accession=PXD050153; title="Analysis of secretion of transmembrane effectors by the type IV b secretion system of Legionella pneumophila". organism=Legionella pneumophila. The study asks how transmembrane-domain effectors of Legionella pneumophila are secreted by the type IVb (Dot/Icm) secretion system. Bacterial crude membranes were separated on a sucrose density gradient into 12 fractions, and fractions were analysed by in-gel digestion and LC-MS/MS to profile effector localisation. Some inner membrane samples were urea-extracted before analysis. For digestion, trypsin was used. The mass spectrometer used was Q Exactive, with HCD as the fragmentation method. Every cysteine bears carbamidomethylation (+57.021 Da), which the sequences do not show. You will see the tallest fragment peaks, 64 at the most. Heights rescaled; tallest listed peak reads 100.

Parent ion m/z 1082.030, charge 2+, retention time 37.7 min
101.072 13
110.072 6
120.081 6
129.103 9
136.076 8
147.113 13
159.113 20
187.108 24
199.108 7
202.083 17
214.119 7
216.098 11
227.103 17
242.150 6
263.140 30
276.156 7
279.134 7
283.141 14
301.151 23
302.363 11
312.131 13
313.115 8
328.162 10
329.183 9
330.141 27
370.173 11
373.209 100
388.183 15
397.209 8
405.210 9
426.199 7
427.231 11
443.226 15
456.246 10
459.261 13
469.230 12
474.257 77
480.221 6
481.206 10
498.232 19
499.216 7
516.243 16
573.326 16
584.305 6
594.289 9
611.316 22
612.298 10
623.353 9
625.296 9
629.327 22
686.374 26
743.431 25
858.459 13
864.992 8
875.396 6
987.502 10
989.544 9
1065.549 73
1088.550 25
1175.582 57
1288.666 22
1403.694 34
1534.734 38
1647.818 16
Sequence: SVNSQLMDLSTEDGLVTPEK
Confidence: 99%
Backbone bonds with an ion: 17 of 19
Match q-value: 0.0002
Protein match: NADH-quinone oxidoreductase subunit J (JBJ86_04405, A0AAN5PGL2)
Neutral mass: 2162.045 Da
Cleavage: one end was not made by the enzyme
Order taken from the database: S1-V2, G14-L15
Labelled peaks:
101.072 imm. Q
129.103 y1-H2O
147.113 y1
159.113 a2
187.108 b2
199.108 internal-TP
202.083 internal-NS
214.119 internal-VN
216.098 internal-SQ
227.103 internal-PE
242.150 internal-QL
276.156 y2
283.141 b3-H2O
301.151 b3
312.131 internal-NSQ-H2O
329.183 internal-SQL
330.141 internal-NSQ
370.173 b4-H2O
373.209 y3
388.183 b4
443.226 internal-NSQL
456.246 y4-H2O
474.257 y4
498.232 b5-H2O
499.216 b5-NH3
516.243 b5
573.326 y5
611.316 b6-H2O
612.298 b6-NH3
629.327 b6
743.431 y7
858.459 y8
875.396 b8
987.502 y9
1088.550 y10
1175.582 y11
1288.666 y12
1403.694 y13
1534.734 y14
1647.818 y15